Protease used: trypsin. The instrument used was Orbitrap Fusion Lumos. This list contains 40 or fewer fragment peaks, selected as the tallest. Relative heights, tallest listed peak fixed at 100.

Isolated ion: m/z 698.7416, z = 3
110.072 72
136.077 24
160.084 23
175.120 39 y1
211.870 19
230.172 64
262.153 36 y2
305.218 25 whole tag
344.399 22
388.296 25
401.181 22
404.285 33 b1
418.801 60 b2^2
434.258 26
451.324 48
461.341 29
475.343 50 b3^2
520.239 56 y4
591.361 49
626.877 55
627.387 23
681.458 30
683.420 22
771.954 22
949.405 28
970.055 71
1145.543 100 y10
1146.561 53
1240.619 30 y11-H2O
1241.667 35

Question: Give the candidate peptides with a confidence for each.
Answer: (+304.21)-VK(+304.21)IPVSNLDEESR
Estimated confidence: high
Next best: n/a

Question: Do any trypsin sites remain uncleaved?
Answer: Missed after K2; count 1.

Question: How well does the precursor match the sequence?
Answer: With a calculated m/z of 698.7399, the error comes to +2.5 ppm.

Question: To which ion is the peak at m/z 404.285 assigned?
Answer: m/z 404.285 = b1; the first residue (V), charge 1+.

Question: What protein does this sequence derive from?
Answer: NHS like 1 (Nhsl1, A0A140LIZ7), residues 95 to 107.